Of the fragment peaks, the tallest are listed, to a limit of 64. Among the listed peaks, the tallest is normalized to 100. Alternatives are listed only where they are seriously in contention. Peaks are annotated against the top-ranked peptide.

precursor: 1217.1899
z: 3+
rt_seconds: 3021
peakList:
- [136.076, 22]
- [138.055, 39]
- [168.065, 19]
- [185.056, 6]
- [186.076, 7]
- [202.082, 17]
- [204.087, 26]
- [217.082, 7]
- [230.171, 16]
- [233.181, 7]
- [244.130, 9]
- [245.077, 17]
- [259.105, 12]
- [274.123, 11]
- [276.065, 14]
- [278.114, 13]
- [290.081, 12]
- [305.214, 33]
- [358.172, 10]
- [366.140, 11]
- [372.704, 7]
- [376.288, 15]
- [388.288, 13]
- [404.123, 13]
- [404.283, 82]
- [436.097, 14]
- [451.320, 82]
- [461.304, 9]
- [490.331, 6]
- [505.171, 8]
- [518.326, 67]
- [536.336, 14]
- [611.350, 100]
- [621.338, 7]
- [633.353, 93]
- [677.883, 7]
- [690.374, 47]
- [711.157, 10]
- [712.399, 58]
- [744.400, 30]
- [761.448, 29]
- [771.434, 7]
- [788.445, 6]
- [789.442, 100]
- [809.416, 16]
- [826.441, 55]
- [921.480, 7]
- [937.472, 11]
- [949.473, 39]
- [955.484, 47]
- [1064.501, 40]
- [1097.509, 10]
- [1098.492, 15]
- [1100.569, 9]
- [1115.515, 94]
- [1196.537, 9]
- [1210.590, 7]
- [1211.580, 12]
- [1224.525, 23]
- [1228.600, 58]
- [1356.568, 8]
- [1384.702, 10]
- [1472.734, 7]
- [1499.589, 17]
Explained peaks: 451.320 is y1 | 611.350 is y2 | 712.399 is y3 | 826.441 is y4 | 955.484 is y5 | 1115.515 is y6 | 1228.600 is y7 | 404.283 is b1 | 518.326 is b2 | 633.353 is b3 | 690.374 is b4 | 789.442 is b5 | 949.473 is b6 | 1064.501 is b7 | 1224.525 is b8 | 1499.589 is b10 | 809.416 is y4-NH3 | 937.472 is y5-H2O | 1097.509 is y6-H2O | 1098.492 is y6-NH3 | 1210.590 is y7-H2O | 1211.580 is y7-NH3 | 771.434 is b5-H2O | 376.288 is a1 | 490.331 is a2 | 761.448 is a5 | 921.480 is a6 | 1196.537 is a8 | 202.082 is int(NS) | 217.082 is int(TD) | 244.130 is int(SGV) | 245.077 is int(DE) | 259.105 is int(NSG) | 274.123 is int(IC[Carbamidomethyl]) | 276.065 is int(C[Carbamidomethyl]D) | 278.114 is int(YN) | 290.081 is int(C[Carbamidomethyl]E) | 358.172 is int(NSGV) | 404.123 is int(C[Carbamidomethyl]EN) | 436.097 is int(C[Carbamidomethyl]DC[Carbamidomethyl]) | 505.171 is int(C[Carbamidomethyl]ENT) | 136.076 is imm Y | 305.214 is whole tag
Shortlist:
  [TMTpro]-VNDGVC[Carbamidomethyl]DC[Carbamidomethyl]C[Carbamidomethyl]DGTDEYNSGVIC[Carbamidomethyl]ENTC[Carbamidomethyl]K[TMTpro] | 0.99
Chemical formula: C132[13C]14H231N37[15N]4O57S5 | Explained intensity: 84% | Backbone bonds with an ion: 16 of 25 | Protein match: Glucosidase 2 subunit beta (PRKCSH, P14314) | Location: 92-117 | Taxon: Homo sapiens | Order not shown by the fragments: C9-D10, G11-V19

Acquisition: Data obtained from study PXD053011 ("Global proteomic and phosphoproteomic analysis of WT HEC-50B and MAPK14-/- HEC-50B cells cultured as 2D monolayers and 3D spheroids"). The sample under study is from Homo sapiens. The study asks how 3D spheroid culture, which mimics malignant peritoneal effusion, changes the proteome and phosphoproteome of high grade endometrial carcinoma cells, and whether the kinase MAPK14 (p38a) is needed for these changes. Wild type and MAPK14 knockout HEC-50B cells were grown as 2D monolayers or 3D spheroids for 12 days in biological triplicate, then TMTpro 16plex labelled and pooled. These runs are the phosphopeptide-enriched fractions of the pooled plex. Conditions of this sample: strain: HEC-50B; material: cells; time: 12 days culture; extract: phosphopeptides (Fe-NTA enrichment); mixed conditions: wild type and MAPK14 knockout, 2D monolayer and 3D spheroid; fraction: 1. Peptides were generated by digestion with trypsin. Instrument used: Orbitrap Exploris 480. Fragmentation used: HCD.